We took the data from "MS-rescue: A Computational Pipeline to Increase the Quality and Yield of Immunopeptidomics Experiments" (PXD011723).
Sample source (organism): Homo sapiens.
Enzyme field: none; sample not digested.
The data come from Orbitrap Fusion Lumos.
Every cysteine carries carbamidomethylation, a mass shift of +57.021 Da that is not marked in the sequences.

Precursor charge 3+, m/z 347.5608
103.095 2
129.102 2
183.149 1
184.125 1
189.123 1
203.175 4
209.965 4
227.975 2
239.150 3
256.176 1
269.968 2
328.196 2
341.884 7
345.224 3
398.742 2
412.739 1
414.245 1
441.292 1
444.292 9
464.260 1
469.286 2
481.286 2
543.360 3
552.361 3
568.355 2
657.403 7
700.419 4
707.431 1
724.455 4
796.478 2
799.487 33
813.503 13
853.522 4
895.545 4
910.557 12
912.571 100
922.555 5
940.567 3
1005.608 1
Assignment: KVRNVVRGL, confident, 99%
PTMs: none; Chemical formula: C45H85N17O11; Theoretical neutral mass: 1039.6614 Da; Share of listed intensity explained: 62%; Bonds covered: 7 of 8; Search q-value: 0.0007; Protein match: DENN domain-containing protein 4C (DENND4C, Q5VZ89); Location: 883-891; Neutral mass: 1039.661 Da; Order not fixed by the main ion series: G8-L9
Fragment matches:
189.123: y(2)
345.224: y(3)
444.292: y(4)
543.360: y(5)
657.403: y(6)
813.503: y(7)
912.571: y(8)
328.196: y(3)-NH3
796.478: y(7)-NH3
398.742: y(7)-NH3++
895.545: y(8)-NH3
184.125: b(3)-NH3++
481.286: b(4)-NH3
341.884: parent-NH3+++
256.176: int VR
469.286: int VRNV